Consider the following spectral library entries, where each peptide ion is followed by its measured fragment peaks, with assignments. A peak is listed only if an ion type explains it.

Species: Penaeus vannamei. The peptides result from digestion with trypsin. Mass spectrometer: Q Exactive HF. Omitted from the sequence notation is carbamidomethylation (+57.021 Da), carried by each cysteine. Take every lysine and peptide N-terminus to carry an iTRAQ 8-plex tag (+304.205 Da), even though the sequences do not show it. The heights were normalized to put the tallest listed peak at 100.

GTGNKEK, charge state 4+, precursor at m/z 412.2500
102.055 20 [E immonium], 305.208 58 [intact tag], 362.227 54 [b1], 445.268 21 [b2-H2O], 451.314 100 [y1],
463.277 20 [b2], 506.830 20 [y3++], 520.300 34 [b3], 533.820 19 [b5++], 562.346 32 [y2-H2O],
580.356 39 [y2], 634.347 22 [b4]
ID confidence: good

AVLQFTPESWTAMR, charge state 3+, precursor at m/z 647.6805
101.072 21 [Q immonium], 102.055 25 [E immonium], 159.092 29 [W immonium], 175.119 43 [y1], 376.247 56 [b1],
475.317 100 [b2], 588.403 39 [b3], 716.460 64 [b4], 751.348 30 [y6], 880.396 17 [y7],
977.452 86 [y8], 1078.506 19 [y9]
ID confidence: firm